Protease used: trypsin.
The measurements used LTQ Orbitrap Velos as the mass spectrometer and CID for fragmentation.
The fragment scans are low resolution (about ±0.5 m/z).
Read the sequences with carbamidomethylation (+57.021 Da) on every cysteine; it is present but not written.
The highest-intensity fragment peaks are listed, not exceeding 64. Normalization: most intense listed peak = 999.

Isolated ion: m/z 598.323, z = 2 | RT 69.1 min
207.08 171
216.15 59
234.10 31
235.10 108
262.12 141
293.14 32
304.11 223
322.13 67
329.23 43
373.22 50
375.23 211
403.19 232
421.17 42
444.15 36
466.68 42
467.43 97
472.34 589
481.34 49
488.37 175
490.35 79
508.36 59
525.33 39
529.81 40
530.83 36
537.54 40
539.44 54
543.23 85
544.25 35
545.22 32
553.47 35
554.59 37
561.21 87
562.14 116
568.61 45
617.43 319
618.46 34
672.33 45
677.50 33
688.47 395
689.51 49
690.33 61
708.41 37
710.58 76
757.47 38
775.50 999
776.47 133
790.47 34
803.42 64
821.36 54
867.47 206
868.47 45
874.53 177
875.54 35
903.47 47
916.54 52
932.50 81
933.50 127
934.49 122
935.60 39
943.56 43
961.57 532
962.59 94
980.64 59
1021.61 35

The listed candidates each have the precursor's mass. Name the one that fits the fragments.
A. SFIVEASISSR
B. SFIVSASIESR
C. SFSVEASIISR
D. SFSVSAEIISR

D, sequence SFSVSAEIISR.

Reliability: 0.99
Fragment assignments: 207.08 -> a2, 235.10 -> b2, 262.12 -> y2, 304.11 -> b3-H2O, 322.13 -> b3, 375.23 -> y3, 403.19 -> b4-H2O, 421.17 -> b4, 472.34 -> y9-H2O++, 481.34 -> y9++, 488.37 -> y4, 490.35 -> b5-H2O, 508.36 -> b5, 561.21 -> b6-H2O, 617.43 -> y5, 618.46 -> y5 isotope, 688.47 -> y6, 689.51 -> y6 isotope, 690.33 -> b7-H2O, 708.41 -> b7, 757.47 -> y7-H2O, 775.50 -> y7, 776.47 -> y7 isotope, 803.42 -> b8-H2O, 821.36 -> b8, 874.53 -> y8, 875.54 -> y8 isotope, 916.54 -> b9-H2O, 943.56 -> y9-H2O, 961.57 -> y9, 962.59 -> y9 isotope, 1021.61 -> b10